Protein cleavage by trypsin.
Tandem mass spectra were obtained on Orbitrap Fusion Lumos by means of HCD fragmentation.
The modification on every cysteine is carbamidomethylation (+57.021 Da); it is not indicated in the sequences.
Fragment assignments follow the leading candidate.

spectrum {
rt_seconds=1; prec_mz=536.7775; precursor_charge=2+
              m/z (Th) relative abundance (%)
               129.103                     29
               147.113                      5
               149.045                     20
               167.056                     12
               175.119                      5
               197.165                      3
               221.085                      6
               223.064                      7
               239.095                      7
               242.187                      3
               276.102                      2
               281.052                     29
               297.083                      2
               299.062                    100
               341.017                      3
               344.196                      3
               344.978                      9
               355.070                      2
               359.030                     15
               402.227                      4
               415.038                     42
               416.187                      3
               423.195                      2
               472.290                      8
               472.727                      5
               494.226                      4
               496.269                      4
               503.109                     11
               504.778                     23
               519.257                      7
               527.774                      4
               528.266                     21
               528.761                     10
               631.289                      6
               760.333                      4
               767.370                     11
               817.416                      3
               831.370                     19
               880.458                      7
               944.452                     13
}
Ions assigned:
y1+ +K 147.113
y3+ +M[Oxidation]E 423.195
y4+ +A 494.226
y5+ +H 631.289
y6+ +E 760.333
y7+ +A 831.370
y7++ 416.187
y8+ +L 944.452
y8++ 472.727
b2+ +KL 242.187
y1-H2O+ 129.103
y7-CH4SO+ 767.370
y8-CH4SO+ 880.458
parent-CH4SO++ 504.778
parent-H2O++ 527.774
parent-NH3++ 528.266
Candidate: KLAEHAM[Oxidation]EK (99%)
Monoisotopic mass: 1071.5383 Da
Precursor mass error: +2.0 ppm
Cleavages seen: 7 of 8
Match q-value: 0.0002
Neutral mass: 1071.540 Da
Residues the ladder does not order: M7-E8